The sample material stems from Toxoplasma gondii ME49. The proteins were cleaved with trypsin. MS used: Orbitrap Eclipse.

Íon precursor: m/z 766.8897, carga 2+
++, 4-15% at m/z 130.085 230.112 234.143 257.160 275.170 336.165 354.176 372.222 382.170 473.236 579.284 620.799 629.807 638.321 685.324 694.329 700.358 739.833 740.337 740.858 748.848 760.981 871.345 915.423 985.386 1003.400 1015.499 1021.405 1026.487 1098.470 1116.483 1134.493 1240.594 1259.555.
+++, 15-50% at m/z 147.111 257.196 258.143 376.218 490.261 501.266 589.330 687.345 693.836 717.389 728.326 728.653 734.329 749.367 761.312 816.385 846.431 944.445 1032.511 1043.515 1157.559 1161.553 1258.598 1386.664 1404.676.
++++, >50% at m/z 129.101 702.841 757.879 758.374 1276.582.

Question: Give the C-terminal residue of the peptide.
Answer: Lysine (K).

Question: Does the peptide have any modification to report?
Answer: None to report.

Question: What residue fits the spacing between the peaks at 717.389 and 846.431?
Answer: A gap of 129.042 fits glutamate (E), residue mass 129.043.

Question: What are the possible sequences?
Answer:
1. KKDEWEQVNTQK (prob. 0.99)

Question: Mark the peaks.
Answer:
| m/z | ion |
|---|---|
| 147.111 | y1 |
| 275.170 | y2 |
| 376.218 | y3 |
| 490.261 | y4 |
| 589.330 | y5 |
| 717.389 | y6 |
| 846.431 | y7 |
| 1032.511 | y8 |
| 1161.553 | y9 |
| 1276.582 | y10 |
| 1404.676 | y11 |
| 702.841 | y11²⁺ |
| 257.196 | b2 |
| 372.222 | b3 |
| 501.266 | b4 |
| 687.345 | b5 |
| 816.385 | b6 |
| 944.445 | b7 |
| 1043.515 | b8 |
| 1157.559 | b9 |
| 579.284 | b9²⁺ |
| 1258.598 | b10 |
| 629.807 | b10²⁺ |
| 1386.664 | b11 |
| 693.836 | b11²⁺ |
| 129.101 | y1-H2O |
| 130.085 | y1-NH3 |
| 257.160 | y2-H2O |
| 258.143 | y2-NH3 |
| 473.236 | y4-NH3 |
| 700.358 | y6-NH3 |
| 1259.555 | y10-NH3 |
| 694.329 | y11-NH3²⁺ |
| 1026.487 | b8-NH3 |
| 1240.594 | b10-H2O |
| 620.799 | b10-H2O²⁺ |
| 685.324 | b11-NH3²⁺ |
| 757.879 | prec-H2O²⁺ |
| 758.374 | prec-NH3²⁺ |
| 230.112 | int TQ |